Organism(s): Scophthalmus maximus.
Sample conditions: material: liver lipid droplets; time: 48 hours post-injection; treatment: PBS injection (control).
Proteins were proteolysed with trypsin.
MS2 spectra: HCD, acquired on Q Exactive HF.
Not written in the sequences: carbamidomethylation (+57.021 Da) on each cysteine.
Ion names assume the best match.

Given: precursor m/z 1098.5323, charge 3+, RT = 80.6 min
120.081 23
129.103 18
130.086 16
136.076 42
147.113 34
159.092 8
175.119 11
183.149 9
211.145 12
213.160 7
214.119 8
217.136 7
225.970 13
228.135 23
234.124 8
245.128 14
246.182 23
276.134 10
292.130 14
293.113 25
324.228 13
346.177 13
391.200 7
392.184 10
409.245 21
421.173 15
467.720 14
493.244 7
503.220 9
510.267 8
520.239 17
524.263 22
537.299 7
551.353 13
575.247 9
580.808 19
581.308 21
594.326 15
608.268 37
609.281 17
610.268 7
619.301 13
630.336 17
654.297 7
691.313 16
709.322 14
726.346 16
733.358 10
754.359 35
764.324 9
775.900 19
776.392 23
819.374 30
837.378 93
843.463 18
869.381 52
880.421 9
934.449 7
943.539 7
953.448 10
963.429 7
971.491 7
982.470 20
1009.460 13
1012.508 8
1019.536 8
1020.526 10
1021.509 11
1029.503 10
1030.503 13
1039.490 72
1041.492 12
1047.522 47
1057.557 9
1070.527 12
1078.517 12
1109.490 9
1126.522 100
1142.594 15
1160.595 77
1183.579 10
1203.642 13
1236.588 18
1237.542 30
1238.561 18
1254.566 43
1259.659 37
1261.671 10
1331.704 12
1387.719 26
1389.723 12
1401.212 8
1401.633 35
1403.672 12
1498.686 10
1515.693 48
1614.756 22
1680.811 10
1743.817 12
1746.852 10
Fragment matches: 1126.522 [y11]; 837.378 [b7]; 1160.595 [b10]; 1039.490 [y10]; 869.381 [y8]; 1515.693 [y14]; 1047.522 [b9]; 1254.566 [y12]; 136.076 [imm. Y]; 1259.659 [b11]; 608.268 [b5]; 754.359 [y7]; 1401.633 [y13]; 147.113 [y1]; 819.374 [b7-H2O]; 1237.542 [y12-NH3]; 1387.719 [b12]; 293.113 [internal YE]; 120.081 [imm. F]; 228.135 [internal VQ]; 246.182 [y2]; 1614.756 [y15]; 409.245 [y3]; 982.470 [y9]; 129.103 [y1-H2O]; 1236.588 [y12-H2O]; 520.239 [y10(2+)]; 691.313 [b6-H2O]; 130.086 [y1-NH3]; 594.326 [y6]; 421.173 [internal QYE]; 1142.594 [b10-H2O]; 245.128 [b2]; 709.322 [b6]; 292.130 [internal QY]; 1030.503 [b9-NH3]; 551.353 [internal PLIVQ]; 346.177 [b3]; 324.228 [internal PLI]; 1009.460 [y18-NH3(2+)]; 1743.817 [y16]; 211.145 [internal PL]; 1029.503 [b9-H2O]; 1498.686 [y14-NH3]; 392.184 [internal YEV]; 276.134 [internal FQ]; 183.149 [internal PL-CO]; 1109.490 [y11-NH3]; 214.119 [internal VN]; 391.200 [internal VQY]; 537.299 [y5]; 493.244 [b4]; 934.449 [b8]; 217.136 [a2]; 213.160 [internal IV]
Likeliest peptide: PFTFDTQPLIVQYEVNFQSGIDCGGAYVK
Est. probability: 0.99
Modified residues: only the fixed ones
Molecular formula: C151H221N35O46S
Monoisotopic mass: 3292.5751 Da
Mass error: +0.0 ppm
Cleavages seen: 26 of 28
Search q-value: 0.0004
Observed mass: 3292.575 Da